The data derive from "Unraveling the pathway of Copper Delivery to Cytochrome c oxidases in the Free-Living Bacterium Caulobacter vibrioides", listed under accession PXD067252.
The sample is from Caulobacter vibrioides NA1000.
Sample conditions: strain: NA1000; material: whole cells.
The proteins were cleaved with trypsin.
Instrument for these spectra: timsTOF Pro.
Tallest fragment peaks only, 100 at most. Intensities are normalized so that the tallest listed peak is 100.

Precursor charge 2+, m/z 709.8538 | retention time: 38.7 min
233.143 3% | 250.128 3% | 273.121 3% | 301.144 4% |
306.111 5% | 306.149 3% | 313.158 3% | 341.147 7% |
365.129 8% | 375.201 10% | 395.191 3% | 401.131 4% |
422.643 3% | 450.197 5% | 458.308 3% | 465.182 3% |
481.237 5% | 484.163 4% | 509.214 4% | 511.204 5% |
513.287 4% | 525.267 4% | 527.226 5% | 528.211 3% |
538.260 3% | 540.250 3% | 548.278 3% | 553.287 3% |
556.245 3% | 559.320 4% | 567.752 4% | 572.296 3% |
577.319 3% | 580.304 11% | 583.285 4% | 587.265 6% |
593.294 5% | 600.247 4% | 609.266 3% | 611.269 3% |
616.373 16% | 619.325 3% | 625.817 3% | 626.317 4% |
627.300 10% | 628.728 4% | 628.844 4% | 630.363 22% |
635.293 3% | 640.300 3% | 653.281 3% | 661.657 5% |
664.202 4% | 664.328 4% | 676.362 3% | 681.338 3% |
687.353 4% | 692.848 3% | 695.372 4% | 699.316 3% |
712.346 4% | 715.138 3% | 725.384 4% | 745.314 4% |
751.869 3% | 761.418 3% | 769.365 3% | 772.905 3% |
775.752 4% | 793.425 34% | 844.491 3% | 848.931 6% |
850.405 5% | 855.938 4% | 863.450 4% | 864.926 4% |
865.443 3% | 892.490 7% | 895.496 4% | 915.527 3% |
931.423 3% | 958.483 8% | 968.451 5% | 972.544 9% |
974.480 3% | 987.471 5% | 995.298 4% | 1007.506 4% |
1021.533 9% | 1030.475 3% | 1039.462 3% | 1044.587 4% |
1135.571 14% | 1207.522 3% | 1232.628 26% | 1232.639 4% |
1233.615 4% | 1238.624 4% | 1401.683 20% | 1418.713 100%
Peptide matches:
1. WPNEVYAALAER (99%)
PTMs: none
Theoretical neutral mass: 1417.6990 Da
Mass error: -4.2 ppm
Share of listed intensity explained: 40%
Protein match: Lipid A biosynthesis lauroyl acyltransferase (CCNA_02333, A0A0H3C8T4)
Position in protein: 295-306
Organism: Caulobacter vibrioides
Order not fixed by the main ion series: A10-R12
Ion assignments:
m/z 375.201: y3
m/z 559.320: y5
m/z 630.363: y6
m/z 793.425: y7
m/z 892.490: y8
m/z 1021.533: y9
m/z 1135.571: y10
m/z 1232.628: y11
m/z 527.226: b4
m/z 931.423: b8
m/z 509.214: b4-H2O
m/z 609.266: b5-NH3
m/z 1418.713: prec
m/z 341.147: int. PNE
Likely also present: FTQAGAEVSALLGR, 2+, precursor 710.39. Ions: y4 458.308, y8 844.491, y9 915.527, y10 972.544